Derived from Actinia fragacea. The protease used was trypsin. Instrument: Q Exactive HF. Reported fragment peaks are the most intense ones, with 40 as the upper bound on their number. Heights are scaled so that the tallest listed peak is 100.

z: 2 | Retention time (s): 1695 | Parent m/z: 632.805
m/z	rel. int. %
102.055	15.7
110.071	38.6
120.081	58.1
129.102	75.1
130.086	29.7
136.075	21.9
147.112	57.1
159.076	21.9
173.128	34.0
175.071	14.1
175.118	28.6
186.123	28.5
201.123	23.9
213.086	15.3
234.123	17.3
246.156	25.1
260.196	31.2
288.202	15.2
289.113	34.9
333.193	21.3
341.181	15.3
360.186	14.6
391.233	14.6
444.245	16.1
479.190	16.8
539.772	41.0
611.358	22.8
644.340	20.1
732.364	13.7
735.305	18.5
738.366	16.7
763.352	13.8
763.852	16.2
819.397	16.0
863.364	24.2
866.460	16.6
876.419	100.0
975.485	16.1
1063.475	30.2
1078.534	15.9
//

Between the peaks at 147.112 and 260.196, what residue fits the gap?
Here the gap is 113.084, a match for leucine or isoleucine (L/I) with its residue mass of 113.084.

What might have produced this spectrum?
{"GEPDKTFDDLK": 0.99}

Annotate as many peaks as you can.
102.055 immonium E, 120.081 immonium F, 129.102 y(1)-H2O, 130.086 y(1)-NH3, 147.112 y(1), 159.076 a(2), 260.196 y(2), 341.181 int(PDK), 539.772 y(9)^2, 738.366 y(6), 866.460 y(7), 1078.534 y(9)

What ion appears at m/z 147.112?
The peak at m/z 147.112 belongs to y(1), i.e. the last residue (K), charge 1+.

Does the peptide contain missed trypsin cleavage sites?
1 skipped, after K5.

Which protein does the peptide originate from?
Actin-depolymerizing factor 3-like (LOC116290673, A0A6P8HLX2, Actinia tenebrosa), residues 45 to 55.

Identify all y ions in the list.
y1, y2, y6, y7 and y9.